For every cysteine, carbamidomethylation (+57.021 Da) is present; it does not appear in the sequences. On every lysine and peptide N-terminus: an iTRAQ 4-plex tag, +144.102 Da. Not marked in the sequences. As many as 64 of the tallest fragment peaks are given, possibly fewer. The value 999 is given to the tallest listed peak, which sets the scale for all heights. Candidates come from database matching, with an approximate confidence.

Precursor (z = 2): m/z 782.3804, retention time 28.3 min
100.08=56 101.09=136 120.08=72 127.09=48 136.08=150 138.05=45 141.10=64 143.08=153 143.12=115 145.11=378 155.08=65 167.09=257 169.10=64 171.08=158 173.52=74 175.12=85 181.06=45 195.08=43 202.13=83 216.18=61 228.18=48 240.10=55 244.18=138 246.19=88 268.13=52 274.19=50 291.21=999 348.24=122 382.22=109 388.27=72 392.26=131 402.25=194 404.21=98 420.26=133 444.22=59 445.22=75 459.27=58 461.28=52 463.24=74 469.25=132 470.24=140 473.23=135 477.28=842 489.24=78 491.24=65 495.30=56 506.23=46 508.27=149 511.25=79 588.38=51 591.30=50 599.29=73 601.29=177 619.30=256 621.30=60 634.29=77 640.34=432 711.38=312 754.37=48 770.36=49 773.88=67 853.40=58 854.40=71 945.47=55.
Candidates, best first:
1) VCSQYAAYGEK [strong, 90%]
Monoisotopic mass: 1562.7643 Da; Error: -11.5 ppm; Matched intensity: 59%; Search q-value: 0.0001; Protein match: Vitamin D-binding protein (GC, P02774); Residues: 219-229; Precursor neutral mass: 1562.746 Da; Order not shown by the fragments: Y5-A6
Peak labels: 136.08 (imm Y) | 143.08 (int(AA)) | 145.11 (whole tag) | 216.18 (a1) | 244.18 (b1) | 274.19 (y1-NH3) | 291.21 (y1) | 402.25 (y2-H2O) | 404.21 (b2) | 420.26 (y2) | 459.27 (y3-H2O) | 463.24 (a3) | 473.23 (b3-H2O) | 477.28 (y3) | 491.24 (b3) | 591.30 (a4) | 601.29 (b4-H2O) | 619.30 (b4) | 640.34 (y4) | 711.38 (y5) | 853.40 (b6) | 945.47 (y7)

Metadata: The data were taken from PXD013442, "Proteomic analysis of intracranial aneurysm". This one is from Homo sapiens. Pooled tissue disrupted in liquid nitrogen, lysed in 0.5% SDS/100 mM TEAB, BCA assay; serum pooled and depleted with MARS-14 column; iTRAQ labelling; LC-MS/MS on LTQ Orbitrap. Experimental condition: material: brain vessel tissue; groups in itraq mix: control and three intracranial aneurysm subgroups (pooled). The sample was digested using trypsin. Note that the data were acquired on LTQ Orbitrap with HCD fragmentation.